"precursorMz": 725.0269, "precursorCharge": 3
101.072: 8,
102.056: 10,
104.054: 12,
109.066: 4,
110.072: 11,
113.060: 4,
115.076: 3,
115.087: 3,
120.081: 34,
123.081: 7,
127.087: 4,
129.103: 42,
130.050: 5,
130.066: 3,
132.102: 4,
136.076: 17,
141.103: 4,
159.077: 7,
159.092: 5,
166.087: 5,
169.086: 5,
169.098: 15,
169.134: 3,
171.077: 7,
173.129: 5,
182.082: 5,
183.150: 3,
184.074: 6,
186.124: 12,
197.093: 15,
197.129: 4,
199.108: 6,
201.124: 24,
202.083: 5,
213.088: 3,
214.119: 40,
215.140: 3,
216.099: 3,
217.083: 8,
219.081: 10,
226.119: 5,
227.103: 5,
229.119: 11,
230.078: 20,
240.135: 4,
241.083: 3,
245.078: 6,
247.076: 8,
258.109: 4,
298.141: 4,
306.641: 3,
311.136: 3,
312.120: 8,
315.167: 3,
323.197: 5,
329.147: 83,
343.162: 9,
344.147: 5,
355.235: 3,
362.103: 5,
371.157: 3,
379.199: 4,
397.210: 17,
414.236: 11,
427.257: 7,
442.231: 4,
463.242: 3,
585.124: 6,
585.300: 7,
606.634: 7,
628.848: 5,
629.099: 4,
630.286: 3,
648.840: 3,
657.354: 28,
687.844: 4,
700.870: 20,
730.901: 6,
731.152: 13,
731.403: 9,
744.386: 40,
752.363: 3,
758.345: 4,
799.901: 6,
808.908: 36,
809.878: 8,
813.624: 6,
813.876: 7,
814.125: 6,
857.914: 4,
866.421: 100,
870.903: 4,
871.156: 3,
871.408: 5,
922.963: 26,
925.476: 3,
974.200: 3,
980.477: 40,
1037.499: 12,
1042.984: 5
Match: VNDIDESSPGTEWERVARL
Estimated probability: 99%
Calculated monoisotopic mass: 2172.0447 Da | Mass error: +6.5 ppm | Intensity explained: 57% | Cleavages seen: 9 of 18 | Organism: Mus musculus | Order not fixed by the main ion series: P9-R18
Assigned peaks:
| m/z | ion |
|---|---|
| 102.056 | Imm-E |
| 132.102 | y1 |
| 159.077 | internal GT |
| 159.092 | Imm-W |
| 186.124 | a2 |
| 197.093 | b2-NH3 |
| 201.124 | internal DI-CO |
| 202.083 | internal ND-CO |
| 214.119 | b2 |
| 217.083 | internal ES |
| 229.119 | internal DI |
| 230.078 | internal ND |
| 245.078 | internal DE |
| 311.136 | b3-H2O |
| 312.120 | b3-NH3 |
| 329.147 | b3 |
| 343.162 | internal NDI |
| 344.147 | internal DID |
| 414.236 | a4 |
| 442.231 | b4 |
| 648.840 | y11-NH3++ |
| 657.354 | y11++ |
| 700.870 | y12++ |
| 744.386 | y13++ |
| 799.901 | y14-H2O++ |
| 808.908 | y14++ |
| 857.914 | y15-NH3++ |
| 866.421 | y15++ |
| 922.963 | y16++ |
| 980.477 | y17++ |
| 1037.499 | y18++ |

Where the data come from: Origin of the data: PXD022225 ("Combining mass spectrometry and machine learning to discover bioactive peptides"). organism=Mus musculus. Peptidome map of seven metabolically active mouse tissues (liver, muscle, ileum, brain, pancreas, epididymal and subcutaneous fat) from four diabetes-research mouse groups: leptin receptor-deficient db/db versus db/+ on C57BL/KS, and C57BL/6J on low-fat versus high-fat diet, with 12 animals per group. The data were used to train a machine learning model that ranks candidate bioactive peptides, some of which were then tested for function. Sample details: material: brain; strain: C57BL/KS; genotype: Lepr db/+; health: lean control; time: age 15 weeks. No digest: the peptides were measured without adding a protease. The fragmentation method was HCD.